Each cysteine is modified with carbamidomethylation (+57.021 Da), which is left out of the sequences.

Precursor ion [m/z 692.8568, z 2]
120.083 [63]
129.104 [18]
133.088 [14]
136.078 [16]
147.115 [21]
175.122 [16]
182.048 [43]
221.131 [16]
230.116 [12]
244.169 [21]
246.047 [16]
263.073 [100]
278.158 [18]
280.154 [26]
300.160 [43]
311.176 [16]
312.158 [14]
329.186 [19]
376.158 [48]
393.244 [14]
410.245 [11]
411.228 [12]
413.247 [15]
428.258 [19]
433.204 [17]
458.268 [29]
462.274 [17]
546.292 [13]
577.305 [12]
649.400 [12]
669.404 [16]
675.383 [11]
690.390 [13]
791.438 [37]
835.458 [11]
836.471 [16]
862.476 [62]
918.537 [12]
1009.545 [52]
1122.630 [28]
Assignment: DM[Oxidation]LFATLDTSVR
ID confidence: 90%
Monoisotopic mass: 1383.6704 Da
Error: +20.7 ppm
Share of listed intensity explained: 48%
Bonds covered: 8 of 11
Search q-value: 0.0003
Residues whose order the peaks leave open: D1-M2, T9-V11
Annotation: 175.122 = y1, 462.274 = y4, 577.305 = y5, 690.390 = y6, 791.438 = y7, 862.476 = y8, 1009.545 = y9, 1122.630 = y10, 263.073 = b2, 376.158 = b3, 312.158 = b3-CH4SO, 120.083 = immonium F

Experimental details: Proteins were digested with trypsin. Instrument = Q Exactive HF-X; fragmentation = HCD.